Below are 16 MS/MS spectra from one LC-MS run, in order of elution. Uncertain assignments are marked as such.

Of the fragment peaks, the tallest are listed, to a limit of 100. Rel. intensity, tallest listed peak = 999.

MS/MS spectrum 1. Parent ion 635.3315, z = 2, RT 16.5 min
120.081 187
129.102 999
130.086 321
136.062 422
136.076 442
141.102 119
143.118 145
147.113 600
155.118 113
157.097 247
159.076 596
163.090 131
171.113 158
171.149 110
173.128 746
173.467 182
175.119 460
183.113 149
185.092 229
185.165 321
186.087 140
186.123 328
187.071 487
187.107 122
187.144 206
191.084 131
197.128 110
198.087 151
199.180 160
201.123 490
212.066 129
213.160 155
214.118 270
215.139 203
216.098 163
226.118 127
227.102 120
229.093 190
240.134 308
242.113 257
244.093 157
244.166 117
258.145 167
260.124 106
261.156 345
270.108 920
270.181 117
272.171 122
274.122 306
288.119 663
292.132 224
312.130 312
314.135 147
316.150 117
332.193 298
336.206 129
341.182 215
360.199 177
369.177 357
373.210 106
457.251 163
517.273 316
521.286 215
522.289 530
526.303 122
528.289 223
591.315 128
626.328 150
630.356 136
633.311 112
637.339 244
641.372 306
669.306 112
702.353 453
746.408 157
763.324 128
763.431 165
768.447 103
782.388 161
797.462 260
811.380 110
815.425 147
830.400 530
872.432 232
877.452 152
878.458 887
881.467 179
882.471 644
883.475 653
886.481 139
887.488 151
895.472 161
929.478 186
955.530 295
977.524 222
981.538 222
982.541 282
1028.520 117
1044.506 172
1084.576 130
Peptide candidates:
1. SPEGTGVIAGGPAR isolated at M+1 [80%]
2. something else [20%]
Fragment assignments:
157.097 a2
175.119 y1
185.092 b2
314.135 b3
457.251 y5
528.289 y6
591.315 y13²⁺
641.372 y7
797.462 y9
955.530 y11
1084.576 y12

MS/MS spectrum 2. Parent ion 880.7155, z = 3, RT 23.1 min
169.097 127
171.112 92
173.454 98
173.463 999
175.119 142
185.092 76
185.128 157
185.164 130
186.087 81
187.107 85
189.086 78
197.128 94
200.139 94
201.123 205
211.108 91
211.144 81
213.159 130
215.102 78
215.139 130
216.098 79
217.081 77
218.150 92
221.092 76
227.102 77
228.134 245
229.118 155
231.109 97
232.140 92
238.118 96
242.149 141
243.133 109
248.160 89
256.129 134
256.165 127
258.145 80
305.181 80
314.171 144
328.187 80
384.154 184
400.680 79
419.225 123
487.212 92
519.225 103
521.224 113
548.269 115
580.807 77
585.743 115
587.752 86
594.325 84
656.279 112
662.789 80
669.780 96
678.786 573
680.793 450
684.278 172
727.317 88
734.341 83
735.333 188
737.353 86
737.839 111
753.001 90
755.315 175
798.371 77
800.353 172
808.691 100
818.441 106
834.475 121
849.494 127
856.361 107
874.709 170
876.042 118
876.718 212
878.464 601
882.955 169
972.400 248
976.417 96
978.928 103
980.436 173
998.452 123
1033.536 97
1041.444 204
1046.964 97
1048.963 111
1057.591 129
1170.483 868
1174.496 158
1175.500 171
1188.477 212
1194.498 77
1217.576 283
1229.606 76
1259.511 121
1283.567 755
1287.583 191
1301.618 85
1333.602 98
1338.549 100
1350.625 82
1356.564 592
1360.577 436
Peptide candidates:
1. YGYYHATNAELPASEGDHDENGTK isolated at M+1 [99%]
PTMs: none; Calculated monoisotopic mass: 2638.1208 Da; Matched intensity: 39%; Cleavages seen: 17 of 23; Order not fixed by the main ion series: Y1-G2, N8-A9, S14-E15, G16-D17, H18-D19, T23-K24
Fragment assignments:
221.092 b2
238.118 internal PAS-H2O
248.160 y2
256.129 internal PAS
305.181 y3
314.171 internal AEL
384.154 b3
400.680 y7²⁺
419.225 y4
521.224 b9²⁺
548.269 y5
585.743 b10²⁺
656.279 a5
669.780 y13-H2O²⁺
678.786 y13²⁺
684.278 b5
727.317 a6
735.333 y14²⁺
755.315 b6
800.353 y7
856.361 b7
874.709 p-NH3³⁺
972.400 y9
1041.444 b9
1046.964 y20²⁺
1170.483 b10
1188.477 y11
1259.511 y12
1283.567 b11
1338.549 y13-H2O
1356.564 y13

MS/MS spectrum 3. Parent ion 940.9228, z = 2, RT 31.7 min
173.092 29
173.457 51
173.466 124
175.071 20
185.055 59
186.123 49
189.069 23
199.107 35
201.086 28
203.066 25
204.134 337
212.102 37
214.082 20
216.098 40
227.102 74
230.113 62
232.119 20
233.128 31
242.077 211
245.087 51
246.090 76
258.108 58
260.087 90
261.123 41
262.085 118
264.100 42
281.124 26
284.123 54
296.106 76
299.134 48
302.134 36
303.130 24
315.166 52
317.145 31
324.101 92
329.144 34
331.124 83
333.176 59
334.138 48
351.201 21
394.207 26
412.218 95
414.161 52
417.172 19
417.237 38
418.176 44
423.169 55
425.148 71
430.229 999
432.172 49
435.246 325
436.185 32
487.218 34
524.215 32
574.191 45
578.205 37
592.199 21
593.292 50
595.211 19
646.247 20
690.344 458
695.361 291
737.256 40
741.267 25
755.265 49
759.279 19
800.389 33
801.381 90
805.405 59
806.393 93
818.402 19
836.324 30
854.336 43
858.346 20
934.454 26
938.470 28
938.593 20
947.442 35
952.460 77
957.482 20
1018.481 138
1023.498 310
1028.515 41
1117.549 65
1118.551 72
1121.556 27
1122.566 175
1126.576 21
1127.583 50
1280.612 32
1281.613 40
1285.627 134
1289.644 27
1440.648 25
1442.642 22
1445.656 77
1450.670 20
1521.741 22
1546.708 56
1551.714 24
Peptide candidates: no reliable match

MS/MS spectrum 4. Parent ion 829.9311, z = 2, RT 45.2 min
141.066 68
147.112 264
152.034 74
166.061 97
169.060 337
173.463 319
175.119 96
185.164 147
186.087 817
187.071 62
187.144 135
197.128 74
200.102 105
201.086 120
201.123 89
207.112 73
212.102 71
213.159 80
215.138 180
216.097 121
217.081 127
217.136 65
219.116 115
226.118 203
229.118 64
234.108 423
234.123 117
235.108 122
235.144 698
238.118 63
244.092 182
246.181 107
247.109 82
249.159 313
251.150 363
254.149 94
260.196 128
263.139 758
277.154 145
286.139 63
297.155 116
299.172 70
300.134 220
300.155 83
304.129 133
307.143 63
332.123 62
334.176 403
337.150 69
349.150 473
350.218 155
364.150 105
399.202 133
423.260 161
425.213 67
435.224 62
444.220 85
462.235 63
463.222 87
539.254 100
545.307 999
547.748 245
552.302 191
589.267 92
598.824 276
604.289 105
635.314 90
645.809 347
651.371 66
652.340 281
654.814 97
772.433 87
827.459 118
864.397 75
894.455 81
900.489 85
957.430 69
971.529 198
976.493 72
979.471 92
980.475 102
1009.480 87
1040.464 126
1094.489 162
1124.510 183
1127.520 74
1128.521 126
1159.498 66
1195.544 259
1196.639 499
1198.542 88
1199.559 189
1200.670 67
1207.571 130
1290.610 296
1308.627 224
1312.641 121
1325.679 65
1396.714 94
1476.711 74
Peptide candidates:
1. VYAEPQAQNIP[Oxidation]WVK [35%]
2. VYAEPQAQNIPW[Oxidation]VK [35%]
3. something else [30%]
Too few site-determining ions to place the modification firmly.
Fragment assignments for the first candidate:
147.112 y1
235.144 a2
246.181 y2
263.139 b2
297.155 internal PQA
334.176 b3
364.150 internal YAE
399.202 internal P[Oxidation]WV
425.213 internal PQAQ
435.224 a4
463.222 b4
539.254 internal PQAQN
545.307 y4
598.824 y10²⁺
652.340 internal PQAQNI
772.433 y6
900.489 y7
971.529 y8
1196.639 y10
1325.679 y11
1396.714 y12

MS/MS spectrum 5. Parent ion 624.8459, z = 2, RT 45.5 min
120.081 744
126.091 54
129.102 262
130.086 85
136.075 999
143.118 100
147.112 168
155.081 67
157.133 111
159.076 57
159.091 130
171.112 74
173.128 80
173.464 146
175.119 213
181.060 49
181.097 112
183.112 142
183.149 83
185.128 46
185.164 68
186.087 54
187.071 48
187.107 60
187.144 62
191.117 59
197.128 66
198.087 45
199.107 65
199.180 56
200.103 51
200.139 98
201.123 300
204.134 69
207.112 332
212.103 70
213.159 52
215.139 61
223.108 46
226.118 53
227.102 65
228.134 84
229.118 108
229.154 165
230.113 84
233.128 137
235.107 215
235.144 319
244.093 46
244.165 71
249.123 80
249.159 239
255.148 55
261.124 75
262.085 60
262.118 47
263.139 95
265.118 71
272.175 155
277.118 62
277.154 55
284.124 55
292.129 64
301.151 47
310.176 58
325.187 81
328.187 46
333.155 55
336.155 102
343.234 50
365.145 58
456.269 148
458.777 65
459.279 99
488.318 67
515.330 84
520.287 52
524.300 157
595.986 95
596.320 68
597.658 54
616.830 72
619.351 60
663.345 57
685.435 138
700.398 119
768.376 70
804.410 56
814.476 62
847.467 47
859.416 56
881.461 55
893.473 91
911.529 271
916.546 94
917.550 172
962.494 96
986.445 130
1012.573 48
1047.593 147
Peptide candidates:
1. AYTPEGIGLGIR isolated at M+2 [85%]
2. something else [15%]
PTMs: none; Calculated monoisotopic mass: 1245.6717 Da; Matched intensity: 25%; Cleavages seen: 6 of 11; Order not fixed by the main ion series: A1-Y2, G6-I7, G8-I11
Fragment assignments:
136.075 imm Y
175.119 y1
207.112 a2
228.134 internal GIG
235.107 b2
284.124 internal PEG
336.155 b3
456.269 y9²⁺
515.330 y5
685.435 y7
814.476 y8
911.529 y9
1012.573 y10

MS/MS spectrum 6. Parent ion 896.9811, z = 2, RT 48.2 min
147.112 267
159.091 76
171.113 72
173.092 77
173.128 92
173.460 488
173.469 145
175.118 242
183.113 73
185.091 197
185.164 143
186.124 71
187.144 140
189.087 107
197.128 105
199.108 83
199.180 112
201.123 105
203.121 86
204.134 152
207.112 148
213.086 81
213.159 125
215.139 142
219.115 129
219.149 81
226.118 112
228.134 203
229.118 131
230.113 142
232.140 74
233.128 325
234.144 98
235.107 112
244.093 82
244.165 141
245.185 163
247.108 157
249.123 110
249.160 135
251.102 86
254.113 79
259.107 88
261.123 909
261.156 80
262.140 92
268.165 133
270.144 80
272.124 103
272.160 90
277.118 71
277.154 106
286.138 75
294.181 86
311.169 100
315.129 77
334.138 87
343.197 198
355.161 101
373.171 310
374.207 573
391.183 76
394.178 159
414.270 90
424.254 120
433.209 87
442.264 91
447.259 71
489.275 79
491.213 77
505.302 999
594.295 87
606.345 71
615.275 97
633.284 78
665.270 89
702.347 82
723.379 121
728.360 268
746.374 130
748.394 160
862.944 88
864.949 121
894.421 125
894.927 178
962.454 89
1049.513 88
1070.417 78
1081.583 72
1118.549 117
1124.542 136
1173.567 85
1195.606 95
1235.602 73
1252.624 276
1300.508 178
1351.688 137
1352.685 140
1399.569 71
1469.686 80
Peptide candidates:
1. ATIGVVGNGDHN[Deamidated]LINLGK [40%]
2. ATIGVVGN[Deamidated]GDHNLINLGK [35%]
3. ATIGVVGNGDHNLIN[Deamidated]LGK [10%]
4. something else [15%]
Too few site-determining ions to place the modification firmly.
Fragment assignments for the first candidate:
147.112 y1
173.092 b2
186.124 y2-H2O
204.134 y2
268.165 b3-H2O
343.197 b4
414.270 a5
424.254 b5-H2O
442.264 b5
1195.606 y11
1235.602 y12-NH3
1252.624 y12
1351.688 y13
1352.685 y13 M+1

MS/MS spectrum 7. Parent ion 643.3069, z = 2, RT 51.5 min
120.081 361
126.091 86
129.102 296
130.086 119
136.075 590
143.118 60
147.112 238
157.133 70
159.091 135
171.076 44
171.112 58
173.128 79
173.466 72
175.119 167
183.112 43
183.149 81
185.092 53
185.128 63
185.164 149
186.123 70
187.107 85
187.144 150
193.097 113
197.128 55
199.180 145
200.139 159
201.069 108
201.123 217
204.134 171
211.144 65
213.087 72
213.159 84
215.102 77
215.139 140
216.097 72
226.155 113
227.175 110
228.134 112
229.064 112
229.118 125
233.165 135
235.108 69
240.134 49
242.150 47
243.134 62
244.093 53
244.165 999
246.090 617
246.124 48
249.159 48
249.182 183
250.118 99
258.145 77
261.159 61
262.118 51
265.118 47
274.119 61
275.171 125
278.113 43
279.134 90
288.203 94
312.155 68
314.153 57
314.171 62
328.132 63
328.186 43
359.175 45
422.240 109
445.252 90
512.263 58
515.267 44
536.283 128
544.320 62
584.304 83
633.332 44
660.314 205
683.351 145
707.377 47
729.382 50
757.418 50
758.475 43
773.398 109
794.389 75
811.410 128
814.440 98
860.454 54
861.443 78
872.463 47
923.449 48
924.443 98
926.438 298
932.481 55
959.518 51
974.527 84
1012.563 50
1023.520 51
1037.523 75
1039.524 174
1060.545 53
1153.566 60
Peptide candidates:
1. MNIFDQM[Oxidation]LTR isolated at M+1 [90%]
2. MNIDFQM[Oxidation]LTR isolated at M+1 [10%]
The order of two neighbouring residues is in doubt.
PTMs: oxidation on M7; Calculated monoisotopic mass: 1283.6002 Da; Matched intensity: 17%; Cleavages seen: 5 of 9; Order not fixed by the main ion series: F4-Q6, M7-T9
Fragment assignments for the first candidate:
120.081 imm F
175.119 y1
229.064 b2-NH3
246.090 b2
359.175 b3
536.283 y4
926.438 y7
1039.524 y8
1153.566 y9

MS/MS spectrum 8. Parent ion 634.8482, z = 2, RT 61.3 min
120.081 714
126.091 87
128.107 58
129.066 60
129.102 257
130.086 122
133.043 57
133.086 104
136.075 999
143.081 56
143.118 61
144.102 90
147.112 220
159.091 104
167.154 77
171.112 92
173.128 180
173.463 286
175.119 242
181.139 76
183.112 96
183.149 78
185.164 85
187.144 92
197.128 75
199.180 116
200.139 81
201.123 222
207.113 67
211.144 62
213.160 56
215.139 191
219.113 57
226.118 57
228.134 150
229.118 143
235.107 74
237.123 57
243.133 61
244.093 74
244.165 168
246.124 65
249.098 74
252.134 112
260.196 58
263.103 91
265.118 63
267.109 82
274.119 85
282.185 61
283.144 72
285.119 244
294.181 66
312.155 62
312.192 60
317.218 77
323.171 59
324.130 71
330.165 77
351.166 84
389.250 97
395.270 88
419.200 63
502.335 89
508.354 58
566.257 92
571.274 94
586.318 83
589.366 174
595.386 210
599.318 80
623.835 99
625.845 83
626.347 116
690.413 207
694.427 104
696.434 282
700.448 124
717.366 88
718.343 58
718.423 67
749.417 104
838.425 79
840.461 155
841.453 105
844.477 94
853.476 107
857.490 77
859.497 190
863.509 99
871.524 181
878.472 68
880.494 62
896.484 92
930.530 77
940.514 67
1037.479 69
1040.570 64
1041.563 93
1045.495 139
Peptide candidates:
1. IN[Deamidated]TVLQSAFFK [85%]
2. something else [15%]
PTMs: deamidation on N2; Calculated monoisotopic mass: 1267.6812 Da; Matched intensity: 20%; Cleavages seen: 6 of 10; Order not fixed by the main ion series: I1-N2, L5-Q6, S7-F9
Fragment assignments:
120.081 imm F
129.102 y1-H2O
130.086 y1-NH3
147.112 y1
201.123 a2
229.118 b2
294.181 y2
312.155 b3-H2O
330.165 b3
599.318 y5
625.845 p-H2O²⁺
626.347 p-H2O²⁺ M+1
840.461 y7
1040.570 y9

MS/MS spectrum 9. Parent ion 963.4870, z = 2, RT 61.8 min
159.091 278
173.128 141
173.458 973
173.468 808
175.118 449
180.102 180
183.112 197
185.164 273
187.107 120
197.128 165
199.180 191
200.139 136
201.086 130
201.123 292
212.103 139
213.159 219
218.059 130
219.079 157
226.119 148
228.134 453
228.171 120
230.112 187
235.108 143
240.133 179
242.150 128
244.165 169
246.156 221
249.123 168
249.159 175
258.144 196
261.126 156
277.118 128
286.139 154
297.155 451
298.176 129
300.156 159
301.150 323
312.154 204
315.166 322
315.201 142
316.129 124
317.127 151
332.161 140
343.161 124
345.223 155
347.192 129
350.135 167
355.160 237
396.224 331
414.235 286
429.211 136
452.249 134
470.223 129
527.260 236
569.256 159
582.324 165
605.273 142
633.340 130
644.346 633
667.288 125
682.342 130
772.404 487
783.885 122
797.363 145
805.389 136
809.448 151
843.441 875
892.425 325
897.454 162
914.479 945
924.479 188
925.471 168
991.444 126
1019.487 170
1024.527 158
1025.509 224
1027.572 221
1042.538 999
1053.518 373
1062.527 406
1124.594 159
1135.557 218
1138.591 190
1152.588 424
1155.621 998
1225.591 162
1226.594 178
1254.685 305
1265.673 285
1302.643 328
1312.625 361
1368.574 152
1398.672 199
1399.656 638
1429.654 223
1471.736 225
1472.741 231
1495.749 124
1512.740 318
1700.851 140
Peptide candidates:
1. INSVLN[Deamidated]GYGISSIEEAEK isolated at M+2 [90%]
PTMs: deamidation on N6; Calculated monoisotopic mass: 1922.9473 Da; Matched intensity: 16%; Cleavages seen: 9 of 17; Order not fixed by the main ion series: I1-N2, L5-G7, G9-I10, S12-I13, A16-K18
Fragment assignments:
200.139 a2
228.134 b2
258.144 y2-H2O
297.155 b3-H2O
315.166 b3
347.192 y3
396.224 b4-H2O
414.235 b4
605.273 y5
682.342 b7-NH3
805.389 y7
892.425 y8
1062.527 y10
1225.591 y11
1226.594 y11 M+1
1302.643 b13-NH3

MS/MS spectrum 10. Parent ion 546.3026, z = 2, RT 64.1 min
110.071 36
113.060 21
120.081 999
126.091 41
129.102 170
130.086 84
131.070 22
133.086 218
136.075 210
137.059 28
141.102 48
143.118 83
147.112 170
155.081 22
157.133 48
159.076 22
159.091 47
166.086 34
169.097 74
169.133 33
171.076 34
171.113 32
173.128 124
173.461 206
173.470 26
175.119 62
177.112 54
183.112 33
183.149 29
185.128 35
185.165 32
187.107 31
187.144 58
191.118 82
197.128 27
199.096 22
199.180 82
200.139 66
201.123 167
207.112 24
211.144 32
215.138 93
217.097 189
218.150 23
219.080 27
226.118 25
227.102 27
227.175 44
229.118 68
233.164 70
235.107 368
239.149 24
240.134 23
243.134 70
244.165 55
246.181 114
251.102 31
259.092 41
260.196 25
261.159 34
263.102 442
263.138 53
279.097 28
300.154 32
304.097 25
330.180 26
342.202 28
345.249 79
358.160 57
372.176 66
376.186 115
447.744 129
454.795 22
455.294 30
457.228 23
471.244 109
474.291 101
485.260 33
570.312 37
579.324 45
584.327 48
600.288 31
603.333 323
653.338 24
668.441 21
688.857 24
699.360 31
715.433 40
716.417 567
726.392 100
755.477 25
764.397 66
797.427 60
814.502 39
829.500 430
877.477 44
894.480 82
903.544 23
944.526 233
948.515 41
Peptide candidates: unidentified

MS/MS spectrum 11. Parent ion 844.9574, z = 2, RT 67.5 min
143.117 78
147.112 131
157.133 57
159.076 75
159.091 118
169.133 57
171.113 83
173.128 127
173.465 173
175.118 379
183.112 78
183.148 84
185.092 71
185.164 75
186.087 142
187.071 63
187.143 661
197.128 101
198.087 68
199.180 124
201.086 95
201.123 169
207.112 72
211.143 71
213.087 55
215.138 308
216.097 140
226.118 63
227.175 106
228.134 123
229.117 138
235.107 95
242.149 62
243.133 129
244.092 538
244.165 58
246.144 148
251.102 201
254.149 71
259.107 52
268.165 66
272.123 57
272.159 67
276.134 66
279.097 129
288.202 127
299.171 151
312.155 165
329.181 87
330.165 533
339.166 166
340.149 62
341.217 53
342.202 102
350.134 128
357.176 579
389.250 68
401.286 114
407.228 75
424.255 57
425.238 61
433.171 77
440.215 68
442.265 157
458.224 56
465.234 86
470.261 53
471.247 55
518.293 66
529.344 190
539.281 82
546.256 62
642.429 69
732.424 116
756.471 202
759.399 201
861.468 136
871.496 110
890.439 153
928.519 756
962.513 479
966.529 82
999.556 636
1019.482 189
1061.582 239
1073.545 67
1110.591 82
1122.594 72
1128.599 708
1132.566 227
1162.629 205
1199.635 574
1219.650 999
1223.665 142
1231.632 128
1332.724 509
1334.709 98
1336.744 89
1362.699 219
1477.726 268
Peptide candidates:
1. LN[Deamidated]QIGTVTETLETIR [85%]
2. LNQ[Deamidated]IGTVTETLETIR [10%]
Too few site-determining ions to place the modification firmly.
PTMs: deamidation on N2; Calculated monoisotopic mass: 1687.8992 Da; Matched intensity: 34%; Cleavages seen: 12 of 14; Order not fixed by the main ion series: L1-N2, T10-L11
Fragment assignments for the first candidate:
175.118 y1
201.123 a2
229.117 b2
254.149 internal IGT-H2O
272.159 internal IGT
288.202 y2
299.171 internal QIG
312.155 internal VTE-H2O
329.181 a3
330.165 internal VTE
339.166 b3-H2O
340.149 b3-NH3
357.176 b3
389.250 y3
442.265 a4
470.261 b4
518.293 y4
732.424 y6
861.468 y7
962.513 y8
1061.582 y9
1162.629 y10
1219.650 y11
1332.724 y12

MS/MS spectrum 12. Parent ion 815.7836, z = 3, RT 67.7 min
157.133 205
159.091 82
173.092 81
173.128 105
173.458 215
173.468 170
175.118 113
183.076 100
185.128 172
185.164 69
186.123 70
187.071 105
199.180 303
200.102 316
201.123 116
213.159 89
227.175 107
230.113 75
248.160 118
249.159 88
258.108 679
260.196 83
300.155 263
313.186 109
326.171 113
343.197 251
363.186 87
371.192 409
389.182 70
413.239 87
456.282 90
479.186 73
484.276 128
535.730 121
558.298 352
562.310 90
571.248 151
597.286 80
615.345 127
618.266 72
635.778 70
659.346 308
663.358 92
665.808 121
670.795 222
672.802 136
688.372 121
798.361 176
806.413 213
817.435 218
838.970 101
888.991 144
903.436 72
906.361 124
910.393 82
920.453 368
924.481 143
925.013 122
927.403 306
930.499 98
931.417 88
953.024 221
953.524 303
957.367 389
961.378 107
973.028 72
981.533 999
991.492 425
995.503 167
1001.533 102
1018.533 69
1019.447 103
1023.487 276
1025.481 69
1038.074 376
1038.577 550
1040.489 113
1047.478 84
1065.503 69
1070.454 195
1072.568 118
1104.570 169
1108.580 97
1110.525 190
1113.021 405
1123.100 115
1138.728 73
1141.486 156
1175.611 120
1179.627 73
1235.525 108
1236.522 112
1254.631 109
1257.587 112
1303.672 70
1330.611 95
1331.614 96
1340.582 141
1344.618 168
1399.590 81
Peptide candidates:
1. ADALLGGATYSTADTVRPALQLIK [90%]
PTMs: none; Calculated monoisotopic mass: 2444.3275 Da; Matched intensity: 30%; Cleavages seen: 8 of 23; Order not fixed by the main ion series: A1-D2, G7-A8, T9-D14, T15-L22, I23-K24
Fragment assignments:
187.071 b2
230.113 a3
258.108 b3
260.196 y2
300.155 internal DAL
313.186 internal ALQ
343.197 a4
371.192 b4
413.239 internal DALL
456.282 a5
484.276 b5
888.991 y16²⁺
953.024 y18²⁺
953.524 y18²⁺ M+1
973.028 y19-NH3²⁺
981.533 y19²⁺
1038.074 y20²⁺
1038.577 y20²⁺ M+1
1138.728 y10

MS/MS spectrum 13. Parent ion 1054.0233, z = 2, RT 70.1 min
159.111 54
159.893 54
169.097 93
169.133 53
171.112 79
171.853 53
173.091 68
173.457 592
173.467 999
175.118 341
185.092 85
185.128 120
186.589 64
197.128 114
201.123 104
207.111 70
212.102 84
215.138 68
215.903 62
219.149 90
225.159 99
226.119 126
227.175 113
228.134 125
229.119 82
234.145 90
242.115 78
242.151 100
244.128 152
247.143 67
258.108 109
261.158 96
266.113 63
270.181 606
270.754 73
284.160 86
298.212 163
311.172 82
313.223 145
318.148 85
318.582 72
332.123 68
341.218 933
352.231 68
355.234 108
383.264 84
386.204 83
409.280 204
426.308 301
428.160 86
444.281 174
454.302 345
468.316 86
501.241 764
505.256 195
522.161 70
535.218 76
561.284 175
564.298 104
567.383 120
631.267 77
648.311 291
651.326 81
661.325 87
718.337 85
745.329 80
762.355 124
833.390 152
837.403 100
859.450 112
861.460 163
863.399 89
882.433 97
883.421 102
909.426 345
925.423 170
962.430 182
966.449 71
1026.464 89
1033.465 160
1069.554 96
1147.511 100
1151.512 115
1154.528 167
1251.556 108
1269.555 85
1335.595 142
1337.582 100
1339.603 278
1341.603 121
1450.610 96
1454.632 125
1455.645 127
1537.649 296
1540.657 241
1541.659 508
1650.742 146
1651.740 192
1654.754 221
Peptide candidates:
1. GVLALLSDSTNAEANFPNDR isolated at M+3 [99%]
PTMs: none; Calculated monoisotopic mass: 2103.0233 Da; Matched intensity: 38%; Cleavages seen: 14 of 19; Order not fixed by the main ion series: G1-L3, S9-T10, P17-D19
Fragment assignments:
175.118 y1
270.181 b3
298.212 internal LAL
313.223 a4
341.218 b4
426.308 a5
454.302 b5
501.241 y4
567.383 b6
648.311 y5
745.329 y6-NH3
762.355 y6
833.390 y7
909.426 y17-NH3²⁺
962.430 y8
1033.465 y9
1147.511 y10
1335.595 y12
1450.610 y13
1537.649 y14
1650.742 y15
1651.740 y15 M+1

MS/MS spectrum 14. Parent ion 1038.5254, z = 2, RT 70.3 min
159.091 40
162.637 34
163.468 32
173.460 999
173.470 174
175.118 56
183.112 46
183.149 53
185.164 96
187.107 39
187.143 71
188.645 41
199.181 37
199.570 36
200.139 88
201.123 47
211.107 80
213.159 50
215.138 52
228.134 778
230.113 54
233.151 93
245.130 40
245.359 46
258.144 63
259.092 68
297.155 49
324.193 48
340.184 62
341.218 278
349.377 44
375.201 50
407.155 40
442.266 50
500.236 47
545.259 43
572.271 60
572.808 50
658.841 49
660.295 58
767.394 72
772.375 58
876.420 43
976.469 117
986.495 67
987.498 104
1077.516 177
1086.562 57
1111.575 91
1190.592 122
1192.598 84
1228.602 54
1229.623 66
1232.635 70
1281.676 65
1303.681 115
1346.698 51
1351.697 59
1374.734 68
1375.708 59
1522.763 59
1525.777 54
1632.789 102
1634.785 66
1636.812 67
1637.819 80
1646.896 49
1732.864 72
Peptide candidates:
1. ISEEELALLTGTDSIAEGAR isolated at M+1 [80%]
2. something else [20%]
Fragment assignments:
175.118 y1
183.112 b2-H2O
201.123 b2
772.375 b7
976.469 y10
1077.516 y11
1190.592 y12
1303.681 y13
1374.734 y14

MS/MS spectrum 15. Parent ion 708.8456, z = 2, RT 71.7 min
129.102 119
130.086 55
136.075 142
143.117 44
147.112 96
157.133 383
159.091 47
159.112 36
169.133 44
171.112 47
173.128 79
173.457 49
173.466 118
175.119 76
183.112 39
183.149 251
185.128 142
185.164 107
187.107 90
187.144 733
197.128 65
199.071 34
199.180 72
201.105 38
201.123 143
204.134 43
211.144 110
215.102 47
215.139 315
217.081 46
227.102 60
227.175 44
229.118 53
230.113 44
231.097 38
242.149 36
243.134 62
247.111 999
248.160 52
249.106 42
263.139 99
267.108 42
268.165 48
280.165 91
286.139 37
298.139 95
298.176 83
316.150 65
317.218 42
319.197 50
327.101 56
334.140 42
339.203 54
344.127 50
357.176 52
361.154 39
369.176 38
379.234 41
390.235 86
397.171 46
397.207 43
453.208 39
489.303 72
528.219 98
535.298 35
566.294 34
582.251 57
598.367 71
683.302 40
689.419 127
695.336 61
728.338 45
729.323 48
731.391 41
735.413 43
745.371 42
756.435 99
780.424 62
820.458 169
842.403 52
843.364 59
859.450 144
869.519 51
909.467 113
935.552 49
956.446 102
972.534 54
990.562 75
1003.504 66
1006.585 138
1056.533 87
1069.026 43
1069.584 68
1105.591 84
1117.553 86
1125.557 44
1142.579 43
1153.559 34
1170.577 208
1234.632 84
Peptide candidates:
1. TLIDSLHEFNPM [60%]
2. something else [40%]
Fragment assignments:
187.144 a2
197.128 b2-H2O
215.139 b2
247.111 y2
298.139 internal IDS-H2O
316.150 internal IDS
344.127 y3-NH3
361.154 y3
453.208 internal DSLH
528.219 internal HEFN
780.424 b7
909.467 b8
1056.533 b9
1142.579 a10
1153.559 b10-NH3
1170.577 b10

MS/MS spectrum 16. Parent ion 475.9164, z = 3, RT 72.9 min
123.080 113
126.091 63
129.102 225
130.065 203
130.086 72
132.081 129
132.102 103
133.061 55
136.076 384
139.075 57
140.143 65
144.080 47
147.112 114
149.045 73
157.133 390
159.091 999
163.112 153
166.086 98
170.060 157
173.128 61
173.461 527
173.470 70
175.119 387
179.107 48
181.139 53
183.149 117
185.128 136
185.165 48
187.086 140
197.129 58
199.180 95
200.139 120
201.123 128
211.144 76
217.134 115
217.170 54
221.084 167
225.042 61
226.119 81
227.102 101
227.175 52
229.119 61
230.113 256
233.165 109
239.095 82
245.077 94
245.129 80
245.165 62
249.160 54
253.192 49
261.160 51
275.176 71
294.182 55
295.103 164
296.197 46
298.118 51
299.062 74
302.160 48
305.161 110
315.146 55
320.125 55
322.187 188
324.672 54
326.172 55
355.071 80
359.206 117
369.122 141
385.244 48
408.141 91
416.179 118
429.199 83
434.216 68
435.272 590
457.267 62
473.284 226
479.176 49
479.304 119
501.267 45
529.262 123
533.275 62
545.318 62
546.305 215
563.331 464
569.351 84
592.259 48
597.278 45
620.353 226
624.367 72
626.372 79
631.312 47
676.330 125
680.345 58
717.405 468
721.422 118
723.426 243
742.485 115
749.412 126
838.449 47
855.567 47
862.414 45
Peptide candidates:
1. GDKDLFWQIFR isolated at M+1 [99%]
PTMs: none; Calculated monoisotopic mass: 1423.7248 Da; Matched intensity: 28%; Cleavages seen: 7 of 10; Order not fixed by the main ion series: G1-D4
Fragment assignments:
159.091 imm W
175.119 y1
305.161 y2-NH3
322.187 y2
416.179 b4
435.272 y3
501.267 a5
529.262 b5
545.318 y4-H2O
546.305 y4-NH3
563.331 y4
676.330 b6
749.412 y5
862.414 b7

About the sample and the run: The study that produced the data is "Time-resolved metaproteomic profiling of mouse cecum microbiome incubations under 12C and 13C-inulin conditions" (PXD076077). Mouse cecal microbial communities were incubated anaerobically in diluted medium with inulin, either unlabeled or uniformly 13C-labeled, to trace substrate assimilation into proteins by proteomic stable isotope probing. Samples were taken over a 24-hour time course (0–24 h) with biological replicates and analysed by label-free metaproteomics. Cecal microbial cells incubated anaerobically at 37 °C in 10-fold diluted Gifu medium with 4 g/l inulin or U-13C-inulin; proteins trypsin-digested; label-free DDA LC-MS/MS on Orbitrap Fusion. Enzyme used for proteolysis: trypsin. Instrument used: Orbitrap Fusion. Fragmentation used: HCD.